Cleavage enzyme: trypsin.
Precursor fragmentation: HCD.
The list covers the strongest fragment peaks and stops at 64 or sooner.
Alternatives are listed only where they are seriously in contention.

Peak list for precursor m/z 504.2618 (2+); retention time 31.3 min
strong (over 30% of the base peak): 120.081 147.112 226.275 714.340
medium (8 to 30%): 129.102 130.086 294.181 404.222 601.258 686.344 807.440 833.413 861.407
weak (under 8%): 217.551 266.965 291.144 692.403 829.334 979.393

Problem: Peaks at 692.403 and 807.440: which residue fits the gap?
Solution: The gap equals 115.037 and corresponds to aspartate (D), which has a residue mass of 115.027.

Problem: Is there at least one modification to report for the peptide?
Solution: No, none to report.

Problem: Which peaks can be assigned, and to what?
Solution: y1 147.11; y2 294.18; y5 692.40; y6 807.44; y6++ 404.22; b5 601.26; b6 714.34; b7 861.41; y1-H2O 129.10; y1-NH3 130.09; a6 686.34; a7 833.41; imm. F 120.08

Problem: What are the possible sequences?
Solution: {"AEDRELFK": "almost certain, 99%"}

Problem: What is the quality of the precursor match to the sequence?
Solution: We calculate m/z 504.2615, so the error is +0.7 ppm.

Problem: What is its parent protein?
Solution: Carbamoyl phosphate synthase arginine-specific large chain, chloroplastic (CHLRE_08g358580v5, A0A2K3DGA4, Chlamydomonas reinhardtii), residues 206 to 213.

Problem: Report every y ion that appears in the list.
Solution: y1, y2, y5 and y6.

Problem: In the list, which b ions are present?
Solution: b5, b6 and b7.